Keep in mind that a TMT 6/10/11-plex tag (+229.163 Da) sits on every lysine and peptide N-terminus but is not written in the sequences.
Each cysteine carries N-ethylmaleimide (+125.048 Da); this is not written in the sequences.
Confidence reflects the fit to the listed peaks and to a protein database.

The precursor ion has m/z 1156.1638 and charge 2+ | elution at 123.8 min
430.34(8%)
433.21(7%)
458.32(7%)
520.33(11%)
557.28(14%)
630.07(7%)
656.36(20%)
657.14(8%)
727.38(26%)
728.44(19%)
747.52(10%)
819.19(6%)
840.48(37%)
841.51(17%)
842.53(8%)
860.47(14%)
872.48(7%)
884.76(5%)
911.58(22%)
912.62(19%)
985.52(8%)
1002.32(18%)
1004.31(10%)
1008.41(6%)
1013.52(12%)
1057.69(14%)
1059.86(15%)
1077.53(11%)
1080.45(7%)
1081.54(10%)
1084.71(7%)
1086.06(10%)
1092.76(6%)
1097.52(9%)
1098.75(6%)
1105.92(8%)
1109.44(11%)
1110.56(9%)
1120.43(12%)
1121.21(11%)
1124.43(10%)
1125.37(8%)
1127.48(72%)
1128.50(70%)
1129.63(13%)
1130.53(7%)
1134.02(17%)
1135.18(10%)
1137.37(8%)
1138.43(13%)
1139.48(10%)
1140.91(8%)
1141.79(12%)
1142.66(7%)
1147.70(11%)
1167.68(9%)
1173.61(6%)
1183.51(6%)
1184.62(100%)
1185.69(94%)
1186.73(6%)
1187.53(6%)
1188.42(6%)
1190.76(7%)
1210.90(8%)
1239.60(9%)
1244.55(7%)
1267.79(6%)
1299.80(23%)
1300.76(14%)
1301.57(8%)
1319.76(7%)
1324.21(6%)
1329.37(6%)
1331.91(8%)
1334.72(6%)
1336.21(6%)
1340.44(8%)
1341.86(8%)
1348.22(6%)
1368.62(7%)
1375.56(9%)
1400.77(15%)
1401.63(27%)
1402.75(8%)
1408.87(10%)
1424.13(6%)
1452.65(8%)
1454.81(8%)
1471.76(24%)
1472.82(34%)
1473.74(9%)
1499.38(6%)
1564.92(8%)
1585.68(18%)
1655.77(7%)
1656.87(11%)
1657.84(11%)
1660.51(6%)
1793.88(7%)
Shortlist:
* CVVALATDPNILNLSGK	99%
Modifications: only the fixed ones
Chemical formula: C97[13C]8H177N23[15N]2O30S
Theoretical neutral mass: 2310.3023 Da
Precursor error: +4.6 ppm
Backbone bonds with an ion: 12 of 16
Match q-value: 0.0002
Species: Mus musculus
Order not shown by the fragments: P9-I11, N13-L14, G16-K17
Marked peaks:
1184.62	y9
1185.69	y9 M+1
1127.48	b8
840.48	b5
727.38	b4
1471.76	y12
1299.80	y10
911.58	b6
656.36	b3
841.51	b5 M+1
1400.77	y11
860.47	y6
557.28	b2
1300.76	y10 M+1
520.33	y3
1109.44	b8-H2O
747.52	y5
1110.56	b8-H2O M+1
1167.68	y9-NH3
1454.81	y12-NH3
430.34	a1
1564.92	b12
433.21	y2
458.32	b1

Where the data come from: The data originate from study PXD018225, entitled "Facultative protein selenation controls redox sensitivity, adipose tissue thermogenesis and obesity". Organism(s): Mus musculus. The sample was digested using trypsin. The mass spectrometer used was LTQ Orbitrap Velos, with CID as the fragmentation method. MS2 resolution: low (0.5 m/z tolerance).